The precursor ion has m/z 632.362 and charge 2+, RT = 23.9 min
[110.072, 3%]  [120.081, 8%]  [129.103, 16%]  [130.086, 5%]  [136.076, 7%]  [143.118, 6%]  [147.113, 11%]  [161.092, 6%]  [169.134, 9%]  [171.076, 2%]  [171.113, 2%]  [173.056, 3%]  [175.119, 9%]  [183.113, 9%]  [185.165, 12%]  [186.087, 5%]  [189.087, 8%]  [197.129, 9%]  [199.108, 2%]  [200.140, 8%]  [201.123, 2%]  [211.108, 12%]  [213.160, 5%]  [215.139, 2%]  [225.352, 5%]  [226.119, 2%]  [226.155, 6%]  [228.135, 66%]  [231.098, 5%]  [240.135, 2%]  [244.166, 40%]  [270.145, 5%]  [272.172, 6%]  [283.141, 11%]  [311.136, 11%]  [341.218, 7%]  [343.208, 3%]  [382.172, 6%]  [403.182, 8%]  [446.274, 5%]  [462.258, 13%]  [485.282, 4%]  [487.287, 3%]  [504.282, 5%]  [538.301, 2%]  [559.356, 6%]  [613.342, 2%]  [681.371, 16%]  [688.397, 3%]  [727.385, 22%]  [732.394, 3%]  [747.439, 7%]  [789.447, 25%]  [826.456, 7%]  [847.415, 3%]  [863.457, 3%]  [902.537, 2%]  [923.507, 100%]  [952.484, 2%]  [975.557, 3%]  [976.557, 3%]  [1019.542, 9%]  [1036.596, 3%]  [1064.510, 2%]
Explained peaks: y1 +R = 175.119; y2 +P = 272.172; y4 +VN = 485.282; y5 +Q = 613.342; y6 +N = 727.385; y7 +V = 826.456; y8 +P = 923.507; y8++ = 462.258; y9 +I = 1036.596; b2 +LN = 228.135; b3 +I = 341.218; b2-NH3 = 211.108; a2 = 200.140; int PV-CO = 169.134; int PV = 197.129; int PVNQV = 538.301
Putative peptide: LNIPVNQVNPR [very strong]
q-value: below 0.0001
Measured neutral mass: 1262.709 Da
Order taken from the database: L1-N2, V8-N9

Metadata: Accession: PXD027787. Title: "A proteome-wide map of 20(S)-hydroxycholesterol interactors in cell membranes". Organism(s): Mus musculus. Sample conditions: strain: NIH3T3; material: cell lysate; extract: biotinylated 20(S)-hydroxycholesterol probe pulldown. Peptides were produced with trypsin as the protease. Fragmented by HCD.